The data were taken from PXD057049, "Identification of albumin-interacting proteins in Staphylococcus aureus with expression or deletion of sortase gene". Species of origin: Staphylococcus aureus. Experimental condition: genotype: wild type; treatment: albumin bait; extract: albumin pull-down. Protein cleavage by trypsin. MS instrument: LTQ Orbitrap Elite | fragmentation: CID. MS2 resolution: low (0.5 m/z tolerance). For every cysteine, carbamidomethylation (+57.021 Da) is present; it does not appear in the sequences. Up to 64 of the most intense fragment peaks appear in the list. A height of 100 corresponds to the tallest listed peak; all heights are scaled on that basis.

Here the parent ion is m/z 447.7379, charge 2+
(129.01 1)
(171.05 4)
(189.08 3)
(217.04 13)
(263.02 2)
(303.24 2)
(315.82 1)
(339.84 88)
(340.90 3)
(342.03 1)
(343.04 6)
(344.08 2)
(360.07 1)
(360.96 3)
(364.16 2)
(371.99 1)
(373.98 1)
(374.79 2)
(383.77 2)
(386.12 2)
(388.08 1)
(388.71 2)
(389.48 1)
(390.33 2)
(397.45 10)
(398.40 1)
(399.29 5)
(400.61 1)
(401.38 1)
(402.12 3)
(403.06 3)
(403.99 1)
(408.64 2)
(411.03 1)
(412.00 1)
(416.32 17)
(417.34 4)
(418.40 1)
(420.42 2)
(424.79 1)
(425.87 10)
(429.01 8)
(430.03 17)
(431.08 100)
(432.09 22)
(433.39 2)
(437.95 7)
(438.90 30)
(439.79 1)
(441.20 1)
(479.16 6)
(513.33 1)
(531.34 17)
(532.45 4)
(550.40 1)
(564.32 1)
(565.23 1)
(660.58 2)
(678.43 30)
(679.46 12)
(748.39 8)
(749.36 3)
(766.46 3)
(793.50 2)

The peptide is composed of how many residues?
It contains 7 residues.

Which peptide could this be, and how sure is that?
TDFDLRK (confidence 0.99)

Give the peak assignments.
{"y5++": 339.84, "y5": 678.43, "prec-H2O++": 438.90, "y3": 416.32, "y4": 531.34, "b2": 217.04, "y5 iso1": 679.46, "y6++": 397.45, "b6": 748.39, "b4": 479.16, "y3-NH3": 399.29, "y4 iso1": 532.45, "y3 iso1": 417.34, "a2": 189.08, "b6 iso1": 749.36, "b3": 364.16, "y2": 303.24}

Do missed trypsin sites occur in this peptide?
1 missed, following R6.